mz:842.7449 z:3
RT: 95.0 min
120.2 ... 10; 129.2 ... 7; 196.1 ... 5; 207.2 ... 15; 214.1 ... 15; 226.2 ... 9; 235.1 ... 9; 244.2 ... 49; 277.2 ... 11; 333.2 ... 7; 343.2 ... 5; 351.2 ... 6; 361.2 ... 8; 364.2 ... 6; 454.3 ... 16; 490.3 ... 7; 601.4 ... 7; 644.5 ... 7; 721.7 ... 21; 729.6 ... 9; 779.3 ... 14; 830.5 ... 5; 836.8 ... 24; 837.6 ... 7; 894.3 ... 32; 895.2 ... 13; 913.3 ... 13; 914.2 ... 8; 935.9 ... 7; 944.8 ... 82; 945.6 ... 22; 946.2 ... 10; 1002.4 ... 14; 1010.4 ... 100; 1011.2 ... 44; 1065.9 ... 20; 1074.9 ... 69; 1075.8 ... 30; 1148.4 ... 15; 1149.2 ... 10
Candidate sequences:
1) GSSFEMTDDDSAIRALTQFPLPK, 0.99
PTMs: none; Elemental formula: C110H172N28O38S; Mass error: +0.8 ppm; Share of listed intensity explained: 65%; Cleavages seen: 12 of 22; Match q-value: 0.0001; Protein: ATP-dependent RNA helicase DHX30 (DHX30, Q7L2E3); Taxon: Homo sapiens; Observed mass: 2525.213 Da; Residues whose order the peaks leave open: G1-S3, S11-L16, P20-L21, P22-K23
Fragment ions: 120.2: immonium F; 129.2: y1-H2O; 214.1: b3-H2O; 226.2: y2-H2O; 244.2: y2; 351.2: a4; 361.2: b4-H2O; 454.3: y4; 490.3: b5-H2O; 601.4: y5; 721.7: y13 2+; 729.6: y6; 779.3: y14 2+; 830.5: y7; 894.3: y16 2+; 944.8: y17 2+; 1010.4: y18 2+; 1065.9: y19-H2O 2+ or y19-NH3 2+; 1074.9: y19 2+; 1148.4: y20 2+

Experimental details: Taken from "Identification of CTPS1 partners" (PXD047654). Sample source (organism): Homo sapiens. The protease used was trypsin. Tandem mass spectra were obtained on Orbitrap Fusion by means of HCD fragmentation. MS2 resolution: low (0.5 m/z tolerance).